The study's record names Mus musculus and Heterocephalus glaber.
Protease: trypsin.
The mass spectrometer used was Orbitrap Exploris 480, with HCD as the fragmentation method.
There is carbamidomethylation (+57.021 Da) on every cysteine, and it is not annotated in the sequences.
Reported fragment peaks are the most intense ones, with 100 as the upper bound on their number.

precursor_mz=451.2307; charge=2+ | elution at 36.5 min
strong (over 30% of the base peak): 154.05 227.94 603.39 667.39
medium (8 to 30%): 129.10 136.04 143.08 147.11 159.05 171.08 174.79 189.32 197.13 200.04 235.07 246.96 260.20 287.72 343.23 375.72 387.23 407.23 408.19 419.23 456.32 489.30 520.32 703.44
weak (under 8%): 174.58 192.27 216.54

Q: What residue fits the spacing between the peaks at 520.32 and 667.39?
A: With a residue mass of 147.07, phenylalanine (F) matches the gap of 147.07.

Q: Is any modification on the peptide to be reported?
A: Affirmative: oxidation on M2 and oxidation on M5.

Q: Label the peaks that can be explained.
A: 129.10 is y1-H2O | 147.11 is y1 | 171.08 is b2-CH4SO | 235.07 is b2 | 260.20 is y2 | 343.23 is y3-CH4SO | 407.23 is y3 | 408.19 is int. M[+15.9949]FL | 419.23 is precursor-CH4SO 2+ | 456.32 is y4-CH4SO | 520.32 is y4 | 603.39 is y5-CH4SO | 667.39 is y5

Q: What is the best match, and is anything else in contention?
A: {"SM[+15.9949]FLM[+15.9949]IK": 0.99}

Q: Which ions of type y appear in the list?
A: y1, y2, y3, y4 and y5.

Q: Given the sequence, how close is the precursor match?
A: The m/z should be 451.2297 in theory, so the error is +2.2 ppm.

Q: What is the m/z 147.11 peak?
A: Assignment for m/z 147.11: y1, i.e. the last residue (K), charge 1+.

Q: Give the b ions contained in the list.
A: b2.